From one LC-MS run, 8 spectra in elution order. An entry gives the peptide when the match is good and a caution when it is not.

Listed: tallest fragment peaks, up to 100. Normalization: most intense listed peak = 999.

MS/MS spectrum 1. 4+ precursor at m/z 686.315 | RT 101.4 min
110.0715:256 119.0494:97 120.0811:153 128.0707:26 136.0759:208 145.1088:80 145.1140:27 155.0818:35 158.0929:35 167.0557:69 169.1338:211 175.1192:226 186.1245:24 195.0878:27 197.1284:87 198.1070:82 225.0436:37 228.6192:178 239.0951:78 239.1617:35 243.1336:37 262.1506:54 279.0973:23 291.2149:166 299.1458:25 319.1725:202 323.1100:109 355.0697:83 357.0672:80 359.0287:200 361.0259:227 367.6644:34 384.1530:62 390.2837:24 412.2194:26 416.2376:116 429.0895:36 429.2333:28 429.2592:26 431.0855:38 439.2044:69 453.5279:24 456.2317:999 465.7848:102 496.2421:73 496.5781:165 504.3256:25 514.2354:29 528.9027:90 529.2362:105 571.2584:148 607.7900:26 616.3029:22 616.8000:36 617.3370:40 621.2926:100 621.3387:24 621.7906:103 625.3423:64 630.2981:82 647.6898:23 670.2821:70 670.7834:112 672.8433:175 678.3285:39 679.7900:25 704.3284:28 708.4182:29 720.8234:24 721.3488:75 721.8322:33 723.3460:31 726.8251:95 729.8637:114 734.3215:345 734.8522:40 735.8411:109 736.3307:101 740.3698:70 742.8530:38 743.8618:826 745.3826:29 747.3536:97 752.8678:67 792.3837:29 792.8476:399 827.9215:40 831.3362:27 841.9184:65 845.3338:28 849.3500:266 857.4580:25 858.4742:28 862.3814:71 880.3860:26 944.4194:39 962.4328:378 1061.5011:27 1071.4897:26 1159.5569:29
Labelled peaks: 175.1192 [y1 +R], 262.1506 [y2 +S], 319.1725 [y3 +G], 456.2317 [y4 +H], 228.6192 [y4(2+)], 571.2584 [y5 +D], 734.3215 [y6 +Y], 367.6644 [y6(2+)], 849.3500 [y7 +D], 962.4328 [y8 +L], 1061.5011 [y9 +V], 416.2376 [b2 +(itraq4)-RD], 845.3338 [b5 +S(ph)FD], 792.8476 [b12(2+)], 528.9027 [b12(3+)], 158.0929 [y1-NH3], 439.2044 [y4-NH3], 831.3362 [y7-H2O], 944.4194 [y8-H2O], 243.1336 [b3-H3PO4(2+)], 747.3536 [b5-H3PO4], 862.3814 [b6-H3PO4], 630.2981 [b10-H3PO4(2+)], 670.2821 [b10-H2O(2+)], 726.8251 [b11-H2O(2+)], 743.8618 [b12-H3PO4(2+)], 792.3837 [b13-H3PO4(2+)], 841.9184 [b14-H3PO4(2+)], 155.0818 [internal GP], 169.1338 [internal PV-CO], 195.0878 [internal HG], 197.1284 [internal PV], 279.0973 [internal DY], 412.2194 [internal PSLN], 110.0715 [imm. H], 120.0811 [imm. F], 136.0759 [imm. Y], 145.1088 [intact tag], 529.2362 [b12(3+) isotope], 670.7834 [b10-H2O(2+) isotope]
Peptide: (itraq4)-RDS(ph)FDDRGPSLNPVLDYDHGSR [0.98]
Looks chimeric with: (itraq4)-GINSNNLESQLQATQAAR [z=3] - 429.2592 [b3], 617.3370 [y6], 857.4580 [b7], 858.4742 [y8]

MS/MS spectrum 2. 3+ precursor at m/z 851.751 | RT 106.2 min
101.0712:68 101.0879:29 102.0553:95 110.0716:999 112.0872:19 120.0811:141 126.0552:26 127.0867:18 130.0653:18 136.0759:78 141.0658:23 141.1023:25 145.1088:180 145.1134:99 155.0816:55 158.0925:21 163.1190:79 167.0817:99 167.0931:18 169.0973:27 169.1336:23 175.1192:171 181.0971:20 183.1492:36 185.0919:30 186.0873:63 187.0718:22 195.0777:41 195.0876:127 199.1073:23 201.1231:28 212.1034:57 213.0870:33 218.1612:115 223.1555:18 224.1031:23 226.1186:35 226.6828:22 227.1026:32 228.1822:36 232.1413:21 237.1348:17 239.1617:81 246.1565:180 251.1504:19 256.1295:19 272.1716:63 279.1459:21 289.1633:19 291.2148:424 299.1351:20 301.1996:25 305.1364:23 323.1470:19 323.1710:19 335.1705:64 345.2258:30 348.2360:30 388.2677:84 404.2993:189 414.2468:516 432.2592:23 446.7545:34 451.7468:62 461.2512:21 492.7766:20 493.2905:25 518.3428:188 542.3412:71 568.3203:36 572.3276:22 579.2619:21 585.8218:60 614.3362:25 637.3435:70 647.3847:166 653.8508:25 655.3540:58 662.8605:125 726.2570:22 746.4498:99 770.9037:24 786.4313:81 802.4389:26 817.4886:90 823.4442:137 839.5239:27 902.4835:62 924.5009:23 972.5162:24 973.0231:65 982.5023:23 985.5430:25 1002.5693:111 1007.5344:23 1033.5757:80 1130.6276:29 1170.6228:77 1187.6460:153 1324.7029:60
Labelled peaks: 291.2148 [y1 +K(itraq4)], 404.2993 [y2 +L], 518.3428 [y3 +N], 647.3847 [y4 +E], 746.4498 [y5 +V], 817.4886 [y6 +A], 1002.5693 [y8 +GQ], 1130.6276 [y9 +Q], 1187.6460 [y10 +G], 1324.7029 [y11 +H], 662.8605 [y11(2+)], 246.1565 [b1 +(itraq4)-T], 345.2258 [b2 +V], 985.5430 [y8-NH3], 1170.6228 [y10-NH3], 585.8218 [y10-NH3(2+)], 653.8508 [y11-H2O(2+)], 802.4389 [y14-H3PO4(2+)], 972.5162 [y18-H3PO4(2+)], 414.2468 [b3-H3PO4], 568.3203 [b5-H3PO4], 655.3540 [b6-H3PO4], 218.1612 [a1], 127.0867 [internal PG-CO], 155.0816 [internal PG], 158.0925 [internal GQ-CO], 167.0931 [internal HG-CO], 186.0873 [internal GQ], 195.0876 [internal HG], 223.1555 [internal IH-CO], 251.1504 [internal IH], 323.1470 [internal HGQ], 101.0712 [imm. Q], 102.0553 [imm. E], 110.0716 [imm. H], 145.1088 [intact tag]
Peptide: (itraq4)-TVS(ph)PGSVS(ph)PIHGQGQAVENLK(itraq4) [0.90]; or (itraq4)-TVSPGS(ph)VS(ph)PIHGQGQAVENLK(itraq4) [0.05]

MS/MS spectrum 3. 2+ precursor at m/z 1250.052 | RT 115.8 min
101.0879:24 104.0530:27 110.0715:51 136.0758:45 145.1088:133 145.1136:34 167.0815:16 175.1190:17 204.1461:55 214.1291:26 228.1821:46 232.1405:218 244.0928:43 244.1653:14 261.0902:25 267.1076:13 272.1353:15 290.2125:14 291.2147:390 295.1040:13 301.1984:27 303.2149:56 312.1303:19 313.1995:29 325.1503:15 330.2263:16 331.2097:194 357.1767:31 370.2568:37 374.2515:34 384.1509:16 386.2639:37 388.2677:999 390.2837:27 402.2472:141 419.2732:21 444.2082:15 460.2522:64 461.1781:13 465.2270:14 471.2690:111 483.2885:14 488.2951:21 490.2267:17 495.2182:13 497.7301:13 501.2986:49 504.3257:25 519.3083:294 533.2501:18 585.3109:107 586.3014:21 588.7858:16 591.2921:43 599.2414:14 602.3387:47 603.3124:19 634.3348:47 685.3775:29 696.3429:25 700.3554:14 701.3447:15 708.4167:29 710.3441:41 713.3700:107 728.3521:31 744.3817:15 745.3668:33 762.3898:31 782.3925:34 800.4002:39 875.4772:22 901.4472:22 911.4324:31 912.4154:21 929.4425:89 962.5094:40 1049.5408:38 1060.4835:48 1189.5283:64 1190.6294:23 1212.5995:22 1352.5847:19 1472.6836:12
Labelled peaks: 291.2147 [y1 +K(itraq4)], 388.2677 [y2 +P], 519.3083 [y3 +M], 634.3348 [y4 +D], 762.3898 [y5 +Q], 875.4772 [y6 +L], 962.5094 [y7 +S], 1049.5408 [y8 +S], 1212.5995 [y9 +Y], 1472.6836 [y11 +ME], 232.1405 [b1 +(itraq4)-S], 331.2097 [b2 +V], 402.2472 [b3 +A], 370.2568 [y2-H2O], 501.2986 [y3-H2O], 744.3817 [y5-H2O], 745.3668 [y5-NH3], 313.1995 [b2-H2O], 471.2690 [b4-H3PO4], 585.3109 [b5-H3PO4], 713.3700 [b6-H3PO4], 800.4002 [b7-H3PO4], 929.4425 [b8-H3PO4], 1060.4835 [b9-H3PO4], 1189.5283 [b10-H3PO4], 1352.5847 [b11-H3PO4], 204.1461 [a1], 303.2149 [a2], 374.2515 [a3], 244.0928 [internal QD], 261.0902 [internal EM], 357.1767 [internal LQD], 444.2082 [internal SLQD], 104.0530 [imm. M], 136.0758 [imm. Y], 145.1088 [intact tag]
Peptide: (itraq4)-SVAS(ph)NQSEMEYSSLQDMPK(itraq4) [0.65]; or (itraq4)-SVASNQS(ph)EMEYSSLQDMPK(itraq4) [0.35]

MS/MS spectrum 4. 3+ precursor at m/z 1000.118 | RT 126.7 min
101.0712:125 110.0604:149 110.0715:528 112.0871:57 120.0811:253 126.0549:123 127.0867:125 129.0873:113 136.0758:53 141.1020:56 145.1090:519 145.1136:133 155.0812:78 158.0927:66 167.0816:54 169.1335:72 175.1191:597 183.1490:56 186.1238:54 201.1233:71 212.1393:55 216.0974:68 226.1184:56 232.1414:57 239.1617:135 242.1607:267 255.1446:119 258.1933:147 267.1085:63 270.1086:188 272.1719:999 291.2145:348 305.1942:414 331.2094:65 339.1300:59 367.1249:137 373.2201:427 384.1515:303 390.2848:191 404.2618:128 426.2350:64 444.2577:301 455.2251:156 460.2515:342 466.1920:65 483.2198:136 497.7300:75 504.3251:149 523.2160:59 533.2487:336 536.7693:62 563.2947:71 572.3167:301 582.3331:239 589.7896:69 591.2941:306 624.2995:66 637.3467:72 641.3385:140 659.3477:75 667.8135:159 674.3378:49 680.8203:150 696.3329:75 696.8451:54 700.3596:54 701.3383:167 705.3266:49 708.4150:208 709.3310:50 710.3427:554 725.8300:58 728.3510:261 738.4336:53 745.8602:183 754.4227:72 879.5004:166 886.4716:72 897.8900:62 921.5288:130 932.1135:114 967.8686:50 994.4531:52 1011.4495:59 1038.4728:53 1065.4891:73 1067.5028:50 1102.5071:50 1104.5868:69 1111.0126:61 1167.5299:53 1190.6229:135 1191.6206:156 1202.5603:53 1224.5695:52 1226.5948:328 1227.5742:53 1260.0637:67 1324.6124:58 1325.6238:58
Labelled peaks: 175.1191 [y1 +R], 272.1719 [y2 +P], 460.2515 [y4 +TS], 258.1933 [b1 +(itraq4)-L], 373.2201 [b2 +D], 444.2577 [b3 +A], 572.3167 [b4 +Q], 659.3477 [b5 +S], 886.4716 [b7 +LN], 158.0927 [y1-NH3], 255.1446 [y2-NH3], 641.3385 [b5-H2O], 754.4227 [b6-H2O], 101.0712 [imm. Q], 112.0871 [imm. R-NH3], 120.0811 [imm. F], 136.0758 [imm. Y], 145.1090 [intact tag]
Peptide: (itraq4)-LDAQSLNLS(ph)QEDFDRYM(ox)SGQTSPR [0.35]; or (itraq4)-LDAQSLNLSQEDFDRYM(ox)S(ph)GQTSPR [0.30]; or (itraq4)-LDAQSLNLSQEDFDRY(ph)M(ox)SGQTSPR [0.15]; or (itraq4)-LDAQSLNLSQEDFDRYM(ox)SGQTS(ph)PR [0.10]

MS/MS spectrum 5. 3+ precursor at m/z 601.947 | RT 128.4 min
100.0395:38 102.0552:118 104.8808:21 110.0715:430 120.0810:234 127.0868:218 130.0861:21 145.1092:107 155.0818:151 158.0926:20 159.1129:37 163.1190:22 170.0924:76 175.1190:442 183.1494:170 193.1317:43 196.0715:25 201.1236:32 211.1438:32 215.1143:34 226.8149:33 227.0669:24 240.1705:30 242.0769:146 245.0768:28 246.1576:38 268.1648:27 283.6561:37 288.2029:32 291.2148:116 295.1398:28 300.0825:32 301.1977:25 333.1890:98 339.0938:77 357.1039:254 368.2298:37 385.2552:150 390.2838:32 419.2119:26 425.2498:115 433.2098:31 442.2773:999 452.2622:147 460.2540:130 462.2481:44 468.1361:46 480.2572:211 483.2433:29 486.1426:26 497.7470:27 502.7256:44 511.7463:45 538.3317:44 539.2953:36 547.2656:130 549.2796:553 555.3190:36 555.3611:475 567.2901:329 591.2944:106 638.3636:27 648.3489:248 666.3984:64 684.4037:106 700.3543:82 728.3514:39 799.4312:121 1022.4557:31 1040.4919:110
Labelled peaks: 175.1190 [y1 +R], 288.2029 [y2 +I], 385.2552 [y3 +P], 193.1317 [y3(2+)], 442.2773 [y4 +G], 555.3611 [y5 +L], 684.4037 [y6 +E], 799.4312 [y7 +D], 246.1576 [b1 +(itraq4)-T], 333.1890 [b2 +S], 480.2572 [b3 +F], 567.2901 [b4 +S], 158.0926 [y1-NH3], 368.2298 [y3-NH3], 425.2498 [y4-NH3], 538.3317 [y5-NH3], 666.3984 [y6-H2O], 1040.4919 [y10-H3PO4], 462.2481 [b3-H2O], 549.2796 [b4-H2O], 648.3489 [b5-H2O], 1022.4557 [b9-H3PO4], 452.2622 [a3], 539.2953 [a4], 127.0868 [internal GP-CO], 155.0818 [internal GP], 183.1494 [internal PI-CO], 211.1438 [internal PI], 227.0669 [internal DE-H2O], 245.0768 [internal DE], 268.1648 [internal LGP], 102.0552 [imm. E], 120.0810 [imm. F], 145.1092 [intact tag]
Peptide: (itraq4)-TSFSVGS(ph)DDELGPIR [0.95]

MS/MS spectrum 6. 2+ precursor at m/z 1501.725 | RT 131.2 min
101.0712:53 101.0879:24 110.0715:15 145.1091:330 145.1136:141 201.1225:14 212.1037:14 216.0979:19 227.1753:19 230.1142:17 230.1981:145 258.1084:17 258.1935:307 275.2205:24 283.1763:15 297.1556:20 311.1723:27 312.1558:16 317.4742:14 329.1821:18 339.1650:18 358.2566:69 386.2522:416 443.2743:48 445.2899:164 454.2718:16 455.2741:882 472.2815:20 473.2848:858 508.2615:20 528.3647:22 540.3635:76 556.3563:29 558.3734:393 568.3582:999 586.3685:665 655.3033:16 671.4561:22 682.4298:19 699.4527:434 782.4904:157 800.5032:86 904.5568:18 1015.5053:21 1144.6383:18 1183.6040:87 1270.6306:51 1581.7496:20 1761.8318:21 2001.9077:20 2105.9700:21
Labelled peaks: 258.1935 [b1 +(itraq4)-L], 386.2522 [b2 +Q], 473.2848 [b3 +S], 586.3685 [b4 +L], 699.4527 [b5 +L], 800.5032 [b6 +T], 1144.6383 [b9 +SQE], 1183.6040 [y11-H3PO4], 1270.6306 [y12-H3PO4], 455.2741 [b3-H2O], 568.3582 [b4-H2O], 682.4298 [b5-NH3], 782.4904 [b6-H2O], 230.1981 [a1], 358.2566 [a2], 445.2899 [a3], 558.3734 [a4], 671.4561 [a5], 201.1225 [internal SL], 212.1037 [internal TQ-H2O], 216.0979 [internal QS], 227.1753 [internal LL], 230.1142 [internal TQ], 258.1084 [internal QE], 311.1723 [internal QSL-H2O], 329.1821 [internal QSL], 101.0712 [imm. Q], 145.1091 [intact tag]
Peptide: (itraq4)-LQSLLTSQENSSTTSPARNSLTQEVS(ph) [0.45]; or (itraq4)-LQSLLTSQENSSTTSPARNS(ph)LTQEVS [0.20]; or (itraq4)-LQSLLTSQENSSTTS(ph)PARNSLTQEVS [0.10]; or (itraq4)-LQSLLTSQENSSTTSPARNSLT(ph)QEVS [0.10]; or none of these [0.15]

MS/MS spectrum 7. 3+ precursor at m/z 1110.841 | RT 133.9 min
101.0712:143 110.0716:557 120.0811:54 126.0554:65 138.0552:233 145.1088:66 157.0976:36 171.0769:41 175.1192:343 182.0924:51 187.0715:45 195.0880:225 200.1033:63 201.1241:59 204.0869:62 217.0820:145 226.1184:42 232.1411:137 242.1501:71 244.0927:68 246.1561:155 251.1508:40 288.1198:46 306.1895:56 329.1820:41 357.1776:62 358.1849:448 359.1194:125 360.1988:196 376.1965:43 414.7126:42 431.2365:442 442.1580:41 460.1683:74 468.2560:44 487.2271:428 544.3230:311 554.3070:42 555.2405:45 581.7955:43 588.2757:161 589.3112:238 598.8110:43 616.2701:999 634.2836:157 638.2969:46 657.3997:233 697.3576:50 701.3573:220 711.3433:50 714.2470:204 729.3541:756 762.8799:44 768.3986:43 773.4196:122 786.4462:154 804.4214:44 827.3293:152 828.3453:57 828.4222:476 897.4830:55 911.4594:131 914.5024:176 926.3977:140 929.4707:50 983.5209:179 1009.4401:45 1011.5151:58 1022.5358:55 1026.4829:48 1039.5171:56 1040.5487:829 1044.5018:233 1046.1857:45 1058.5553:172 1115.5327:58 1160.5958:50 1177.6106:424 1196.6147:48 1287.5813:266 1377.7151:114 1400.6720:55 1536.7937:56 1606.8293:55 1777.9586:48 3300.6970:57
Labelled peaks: 175.1192 [y1 +R], 246.1561 [y2 +A], 360.1988 [y3 +N], 431.2365 [y4 +A], 544.3230 [y5 +L], 657.3997 [y6 +L], 786.4462 [y7 +E], 914.5024 [y8 +Q], 638.2969 [y11(2+) +HGS(ph)], 232.1411 [b1 +(itraq4)-S], 714.2470 [b5], 827.3293 [b6 +I], 926.3977 [b7 +V], 897.4830 [y8-NH3], 983.5209 [y9-H3PO4], 1040.5487 [y10-H3PO4], 1177.6106 [y11-H3PO4], 589.3112 [y11-H3PO4(2+)], 1377.7151 [y13-H3PO4], 768.3986 [y15-H3PO4(2+)], 1606.8293 [y16-H3PO4], 358.1849 [b3-H3PO4], 487.2271 [b4-H3PO4], 616.2701 [b5-H3PO4], 729.3541 [b6-H3PO4], 828.4222 [b7-H3PO4], 929.4707 [b8-H3PO4], 1009.4401 [b8-H2O], 1044.5018 [b9-H3PO4], 1115.5327 [b10-H3PO4], 1287.5813 [b12-H3PO4], 1400.6720 [b13-H3PO4], 187.0715 [internal DA], 195.0880 [internal HG], 200.1033 [internal QA], 201.1241 [internal VT], 217.0820 [internal TD], 242.1501 [internal LQ], 244.0927 [internal DAG], 251.1508 [internal LH], 288.1198 [internal TDA], 357.1776 [internal DLQ], 359.1194 [internal DAGD], 101.0712 [imm. Q], 110.0716 [imm. H], 145.1088 [intact tag]
Peptide: (itraq4)-SGS(ph)EEIVTDAGDLQAGTSLHGS(ph)QELLANAR [0.95]

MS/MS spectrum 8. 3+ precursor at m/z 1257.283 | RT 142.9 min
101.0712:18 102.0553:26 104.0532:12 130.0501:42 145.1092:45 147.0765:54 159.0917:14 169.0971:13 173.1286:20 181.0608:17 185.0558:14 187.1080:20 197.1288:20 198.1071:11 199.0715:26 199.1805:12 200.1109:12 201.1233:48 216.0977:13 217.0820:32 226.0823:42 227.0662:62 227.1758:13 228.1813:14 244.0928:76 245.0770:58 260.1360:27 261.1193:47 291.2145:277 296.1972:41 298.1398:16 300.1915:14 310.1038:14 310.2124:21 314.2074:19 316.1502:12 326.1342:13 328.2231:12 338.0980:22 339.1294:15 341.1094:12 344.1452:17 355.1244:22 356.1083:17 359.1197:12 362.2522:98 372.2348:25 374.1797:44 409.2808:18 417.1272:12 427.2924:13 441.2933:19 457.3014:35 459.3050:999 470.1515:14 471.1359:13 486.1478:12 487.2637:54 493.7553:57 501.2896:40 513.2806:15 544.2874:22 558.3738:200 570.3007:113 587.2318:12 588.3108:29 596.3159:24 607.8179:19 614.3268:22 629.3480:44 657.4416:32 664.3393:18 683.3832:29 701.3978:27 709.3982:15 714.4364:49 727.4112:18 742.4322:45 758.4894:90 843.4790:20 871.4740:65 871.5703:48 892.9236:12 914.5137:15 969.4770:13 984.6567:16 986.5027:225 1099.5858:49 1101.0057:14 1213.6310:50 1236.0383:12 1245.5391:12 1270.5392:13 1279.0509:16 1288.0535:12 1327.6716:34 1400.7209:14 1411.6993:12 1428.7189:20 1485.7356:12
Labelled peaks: 291.2145 [y1 +K(itraq4)], 362.2522 [y2 +A], 459.3050 [y3 +P], 558.3738 [y4 +V], 657.4416 [y5 +V], 758.4894 [y6 +T], 871.5703 [y7 +I], 984.6567 [y8 +L], 501.2896 [b3 +(itraq4)-RAE], 629.3480 [b4 +Q], 742.4322 [b5 +I], 871.4740 [b6 +E], 986.5027 [b7 +D], 493.7553 [b7(2+)], 1099.5858 [b8 +I], 1213.6310 [b9 +N], 1327.6716 [b10 +N], 664.3393 [b10(2+)], 1428.7189 [b11 +T], 1485.7356 [b12 +G], 441.2933 [y3-H2O], 969.4770 [b7-NH3], 1411.6993 [b11-NH3], 892.9236 [b15-H3PO4(2+)], 1101.0057 [b19-H3PO4(2+)], 1288.0535 [b23-H3PO4(2+)], 714.4364 [a5], 843.4790 [a6], 1400.7209 [a11], 169.0971 [internal PA], 173.1286 [internal SL-CO], 197.1288 [internal VP], 199.0715 [internal SE-H2O], 199.1805 [internal LL-CO], 201.1233 [internal SL], 216.0977 [internal NT], 217.0820 [internal SE], 227.0662 [internal ED-H2O], 227.1758 [internal LL], 245.0770 [internal ED], 296.1972 [internal VVP], 298.1398 [internal DSL-H2O], 300.1915 [internal TVV], 310.2124 [internal LIT-H2O], 314.2074 [internal SLL], 316.1502 [internal DSL], 328.2231 [internal LIT], 417.1272 [internal EGDD], 427.2924 [internal SLLI], 101.0712 [imm. Q], 102.0553 [imm. E], 145.1092 [intact tag]
Peptide: (itraq4)-RAEQIEDINNTGTES(ph)ASEEGDDSLLITVVPAK(itraq4) [0.50]; or (itraq4)-RAEQIEDINNTGT(ph)ESASEEGDDSLLITVVPAK(itraq4) [0.20]; or (itraq4)-RAEQIEDINNTGTESAS(ph)EEGDDSLLITVVPAK(itraq4) [0.15]; or (itraq4)-RAEQIEDINNTGTESASEEGDDS(ph)LLITVVPAK(itraq4) [0.10]

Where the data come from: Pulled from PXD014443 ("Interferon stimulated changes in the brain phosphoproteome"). Organism of origin: Mus musculus. Sample conditions: material: primary astrocytes; extract: singly phosphorylated peptides; fraction: 2. Cleaved with trypsin. Spectra were acquired on Q Exactive.